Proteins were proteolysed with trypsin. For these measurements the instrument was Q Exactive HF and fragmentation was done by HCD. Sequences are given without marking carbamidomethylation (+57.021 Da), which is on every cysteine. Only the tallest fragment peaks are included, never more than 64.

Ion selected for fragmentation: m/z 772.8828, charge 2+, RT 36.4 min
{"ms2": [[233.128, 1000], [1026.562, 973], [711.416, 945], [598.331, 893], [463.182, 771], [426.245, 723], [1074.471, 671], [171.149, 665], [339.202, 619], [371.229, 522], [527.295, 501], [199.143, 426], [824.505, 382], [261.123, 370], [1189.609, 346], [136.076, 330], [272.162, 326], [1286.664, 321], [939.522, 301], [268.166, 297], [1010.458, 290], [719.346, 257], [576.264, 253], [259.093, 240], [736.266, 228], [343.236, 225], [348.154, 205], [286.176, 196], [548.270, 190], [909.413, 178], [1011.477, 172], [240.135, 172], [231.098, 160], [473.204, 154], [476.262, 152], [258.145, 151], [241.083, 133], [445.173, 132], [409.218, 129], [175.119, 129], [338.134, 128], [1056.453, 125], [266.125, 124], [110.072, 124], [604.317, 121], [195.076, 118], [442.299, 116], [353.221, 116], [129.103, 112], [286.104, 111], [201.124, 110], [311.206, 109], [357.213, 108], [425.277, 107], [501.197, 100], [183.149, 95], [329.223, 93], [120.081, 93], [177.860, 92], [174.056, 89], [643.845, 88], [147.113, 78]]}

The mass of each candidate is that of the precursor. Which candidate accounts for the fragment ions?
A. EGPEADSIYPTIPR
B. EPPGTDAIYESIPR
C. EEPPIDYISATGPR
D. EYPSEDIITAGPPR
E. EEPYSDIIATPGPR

E

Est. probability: 99%
Assignments: y10 at 1026.562, y7 at 711.416, y6 at 598.331, internal PYSD at 463.182, y4 at 426.245, y5 at 527.295, y8 at 824.505, y11 at 1189.609, imm(Y) at 136.076, y12 at 1286.664, y9 at 939.522, internal IAT-H2O at 268.166, internal PYSDI at 576.264, b2 at 259.093, internal PYS at 348.154, internal IAT at 286.176, a2 at 231.098, b2-H2O at 241.083, y4-NH3 at 409.218, y1 at 175.119, b3-H2O at 338.134, b4-H2O at 501.197, y12²⁺ at 643.845